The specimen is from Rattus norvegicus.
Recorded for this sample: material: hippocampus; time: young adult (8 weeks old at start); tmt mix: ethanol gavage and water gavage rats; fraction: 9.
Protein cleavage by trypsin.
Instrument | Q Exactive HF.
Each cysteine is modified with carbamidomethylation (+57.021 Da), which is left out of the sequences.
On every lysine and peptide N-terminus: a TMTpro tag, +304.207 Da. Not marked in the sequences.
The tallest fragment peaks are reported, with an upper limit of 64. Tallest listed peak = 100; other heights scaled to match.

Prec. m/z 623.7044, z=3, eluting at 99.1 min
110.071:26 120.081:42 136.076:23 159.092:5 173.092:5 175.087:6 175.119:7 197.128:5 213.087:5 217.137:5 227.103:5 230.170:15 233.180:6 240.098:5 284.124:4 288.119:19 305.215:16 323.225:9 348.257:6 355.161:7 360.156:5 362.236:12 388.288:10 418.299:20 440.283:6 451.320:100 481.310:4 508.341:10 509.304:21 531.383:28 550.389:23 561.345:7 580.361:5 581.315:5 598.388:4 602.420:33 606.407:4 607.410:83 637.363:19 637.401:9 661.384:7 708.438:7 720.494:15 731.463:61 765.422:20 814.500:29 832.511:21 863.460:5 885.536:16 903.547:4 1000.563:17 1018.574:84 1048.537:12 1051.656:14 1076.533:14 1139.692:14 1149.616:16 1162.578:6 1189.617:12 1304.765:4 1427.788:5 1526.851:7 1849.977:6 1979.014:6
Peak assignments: 173.092 is int(TA) | 288.119 is int(TAD) | 305.215 is cleaved tag | 418.299 is b1 | 451.320 is y1 | 531.383 is b2 | 550.389 is y2 | 602.420 is b3 | 607.410 is y3 | 720.494 is y4 | 731.463 is b4 | 814.500 is b5-H2O | 832.511 is b5 | 885.536 is b6-H2O | 903.547 is b6 | 1000.563 is b7-H2O | 1018.574 is b7 | 1149.616 is b8
Interpretation: LLAETADMIGVK [99%]
Formula: C71[13C]14H147N15[15N]4O24S
Theoretical neutral mass: 1868.0938 Da
Precursor error: -1.3 ppm
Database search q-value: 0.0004
Protein match: Calcium-binding protein 1 (Cabp1, O88751)
Location: 222-233
Organism: Rattus norvegicus
Measured neutral mass: 1868.091 Da
Order not shown by the fragments: none